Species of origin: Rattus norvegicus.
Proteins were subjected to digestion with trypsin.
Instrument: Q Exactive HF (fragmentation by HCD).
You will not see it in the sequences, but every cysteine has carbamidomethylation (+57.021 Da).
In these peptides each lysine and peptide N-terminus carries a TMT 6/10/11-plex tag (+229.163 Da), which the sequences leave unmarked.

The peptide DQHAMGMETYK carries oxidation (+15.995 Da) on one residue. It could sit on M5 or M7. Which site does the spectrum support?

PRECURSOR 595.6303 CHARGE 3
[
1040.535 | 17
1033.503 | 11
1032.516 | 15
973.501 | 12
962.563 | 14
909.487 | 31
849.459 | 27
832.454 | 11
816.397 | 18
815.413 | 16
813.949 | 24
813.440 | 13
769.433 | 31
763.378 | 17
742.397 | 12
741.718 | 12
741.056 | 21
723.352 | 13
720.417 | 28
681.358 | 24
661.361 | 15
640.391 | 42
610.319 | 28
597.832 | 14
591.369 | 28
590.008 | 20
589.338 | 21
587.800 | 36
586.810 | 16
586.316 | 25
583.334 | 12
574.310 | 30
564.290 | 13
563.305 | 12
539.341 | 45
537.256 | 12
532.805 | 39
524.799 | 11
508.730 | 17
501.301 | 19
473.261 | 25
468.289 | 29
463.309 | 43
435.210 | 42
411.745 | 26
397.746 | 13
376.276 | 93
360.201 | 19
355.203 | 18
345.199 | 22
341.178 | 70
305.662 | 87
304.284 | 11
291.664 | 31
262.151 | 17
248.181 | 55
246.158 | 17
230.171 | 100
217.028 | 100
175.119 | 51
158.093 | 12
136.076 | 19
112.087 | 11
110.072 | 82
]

The peptide is DQHAMGM(+15.99)ETYK, with the modification on M7. Placement on M7 fits b_6 2+ at 435.210 and y_6 at 973.501; placement on M5 does not.

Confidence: strong, 95%
Matched peaks: whole tag 230.171, y_1 376.276, b_3 2+ 305.662, immonium H 110.072, b_4 2+ 341.178, y_2 539.341, y_3 640.391, b_6 2+ 435.210, y_6-CH4SO 909.487, y_4 769.433, b_3 610.319, b_2 473.261, b_4 681.358, b_1 345.199, immonium Y 136.076, b_7 2+ 508.730, y_7-CH4SO 1040.535, y_6 973.501